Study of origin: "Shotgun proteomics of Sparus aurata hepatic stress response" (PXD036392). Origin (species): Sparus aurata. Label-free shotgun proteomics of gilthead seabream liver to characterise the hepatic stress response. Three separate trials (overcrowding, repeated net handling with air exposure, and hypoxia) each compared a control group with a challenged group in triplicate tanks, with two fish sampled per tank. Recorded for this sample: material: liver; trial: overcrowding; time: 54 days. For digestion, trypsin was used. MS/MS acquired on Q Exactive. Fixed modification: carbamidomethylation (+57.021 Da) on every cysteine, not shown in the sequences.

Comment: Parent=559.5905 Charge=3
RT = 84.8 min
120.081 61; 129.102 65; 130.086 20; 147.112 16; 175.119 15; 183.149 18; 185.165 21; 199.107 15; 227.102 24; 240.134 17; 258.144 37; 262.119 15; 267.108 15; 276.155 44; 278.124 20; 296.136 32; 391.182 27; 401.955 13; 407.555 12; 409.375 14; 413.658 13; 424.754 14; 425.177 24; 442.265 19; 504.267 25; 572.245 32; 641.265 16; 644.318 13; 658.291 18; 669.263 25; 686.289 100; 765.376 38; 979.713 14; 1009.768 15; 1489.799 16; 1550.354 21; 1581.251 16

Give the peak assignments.
y1 at 147.11 | y2 at 276.16 | y3 at 391.18 | y4 at 504.27 | y6 at 765.38 | b3 at 296.14 | b4 at 425.18 | b5 at 572.25 | b6 at 686.29 | y1-H2O at 129.10 | y1-NH3 at 130.09 | y2-H2O at 258.14 | b3-H2O at 278.12 | b6-NH3 at 669.26 | a6 at 658.29 | int(PE-CO) at 199.11 | int(PE) at 227.10 | int(FN) at 262.12 | int(HE) at 267.11 | imm F at 120.08

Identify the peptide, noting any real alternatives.
SAHEFNPENFLDEK, 99%

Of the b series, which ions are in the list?
b3, b4, b5 and b6.